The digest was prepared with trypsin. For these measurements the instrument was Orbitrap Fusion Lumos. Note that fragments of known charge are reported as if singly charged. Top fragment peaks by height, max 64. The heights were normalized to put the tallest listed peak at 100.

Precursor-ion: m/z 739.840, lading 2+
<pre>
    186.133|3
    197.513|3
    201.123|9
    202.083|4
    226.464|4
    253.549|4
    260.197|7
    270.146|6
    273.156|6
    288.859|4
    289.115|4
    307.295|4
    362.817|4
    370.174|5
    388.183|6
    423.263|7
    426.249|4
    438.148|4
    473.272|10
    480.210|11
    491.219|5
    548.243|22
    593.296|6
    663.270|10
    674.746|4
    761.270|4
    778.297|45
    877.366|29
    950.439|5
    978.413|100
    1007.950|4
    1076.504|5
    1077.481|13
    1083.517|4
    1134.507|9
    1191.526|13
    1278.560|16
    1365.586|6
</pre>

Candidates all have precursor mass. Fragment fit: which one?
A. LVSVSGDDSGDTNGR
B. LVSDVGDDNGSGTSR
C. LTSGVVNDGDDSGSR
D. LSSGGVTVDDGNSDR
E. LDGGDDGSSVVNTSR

D
Match counts for b and y ions: 1 for A, 1 for B, 1 for C, 12 for D and 1 for E.

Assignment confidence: almost certain
Peak annotations:
b2: 201.12
int(NS): 202.08
b3-H2O: 270.15
int(SSGG): 289.12
y4: 491.22
y5: 548.24
y6: 663.27
y7-NH3: 761.27
y7: 778.30
y8: 877.37
y9: 978.41
y10: 1077.48
y11: 1134.51
y12: 1191.53
y13: 1278.56
y14: 1365.59